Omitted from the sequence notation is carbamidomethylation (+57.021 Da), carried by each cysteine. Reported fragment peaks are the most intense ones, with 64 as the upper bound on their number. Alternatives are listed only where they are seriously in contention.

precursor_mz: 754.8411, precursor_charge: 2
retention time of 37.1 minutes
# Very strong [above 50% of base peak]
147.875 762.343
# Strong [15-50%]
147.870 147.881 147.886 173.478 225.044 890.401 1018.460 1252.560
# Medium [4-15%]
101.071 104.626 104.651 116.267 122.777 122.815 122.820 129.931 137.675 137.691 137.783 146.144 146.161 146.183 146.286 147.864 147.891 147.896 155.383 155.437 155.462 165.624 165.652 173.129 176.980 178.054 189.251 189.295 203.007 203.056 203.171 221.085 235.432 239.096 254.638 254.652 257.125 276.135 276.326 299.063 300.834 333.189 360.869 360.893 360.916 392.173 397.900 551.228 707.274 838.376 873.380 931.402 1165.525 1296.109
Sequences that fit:
  AGQSFQQPCLGCR | almost certain
Modifications: only the fixed ones
Theoretical neutral mass: 1507.6660 Da
Error: +1.1 ppm
Matched intensity: 33%
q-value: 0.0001
Neutral mass: 1507.668 Da
Order taken from the database: A1-Q3, P8-L10, G11-R13
Assignments: 101.071 is a2, 257.125 is b3, 392.173 is y3, 762.343 is y6, 873.380 is y7-NH3, 890.401 is y7, 1018.460 is y8, 1165.525 is y9, 1252.560 is y10

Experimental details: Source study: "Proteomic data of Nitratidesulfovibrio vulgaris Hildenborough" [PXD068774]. The sample originates from Nitratidesulfovibrio vulgaris str. Hildenborough. The sample was digested using trypsin. The measurements used Orbitrap Fusion as the mass spectrometer and HCD for fragmentation.